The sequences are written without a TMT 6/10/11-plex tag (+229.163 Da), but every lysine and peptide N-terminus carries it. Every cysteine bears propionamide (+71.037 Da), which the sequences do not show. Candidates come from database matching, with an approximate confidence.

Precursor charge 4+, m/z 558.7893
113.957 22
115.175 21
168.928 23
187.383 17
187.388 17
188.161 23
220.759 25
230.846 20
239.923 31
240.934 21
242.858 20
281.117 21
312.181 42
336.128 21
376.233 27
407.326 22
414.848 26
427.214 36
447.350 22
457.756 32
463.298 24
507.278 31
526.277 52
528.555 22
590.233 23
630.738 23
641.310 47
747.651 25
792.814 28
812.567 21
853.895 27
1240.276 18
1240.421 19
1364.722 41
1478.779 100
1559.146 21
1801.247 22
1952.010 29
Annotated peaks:
| m/z | ion |
|---|---|
| 312.181 | y_2 |
| 427.214 | y_3 |
| 526.277 | y_4 |
| 641.310 | y_5 |
| 507.278 | b_2 |
| 1364.722 | b_10 |
| 1478.779 | b_11 |
Match: YNLGGTREPFNIDVDHR, 0.90
Modified residues: only the fixed ones
Monoisotopic mass: 2231.1286 Da
Explained intensity: 33%
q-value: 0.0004
From protein: Contactin-associated protein-like 2 (Cntnap2, Q9CPW0)
Protein positions: 1090-1106
Precursor neutral mass: 2231.128 Da
Order not shown by the fragments: Y1-N2, L3-F10, H16-R17

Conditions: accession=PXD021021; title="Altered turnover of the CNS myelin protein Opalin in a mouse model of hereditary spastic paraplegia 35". Origin (species): Mus musculus. The sample: material: brain myelin; mixed conditions: wild type and FA2H knockout at 6, 13 and 17 months. Protease for the digest: trypsin. The data come from LTQ Orbitrap Velos. Multiply charged fragments may be listed at their singly charged m/z, since the data were charge-deconvoluted.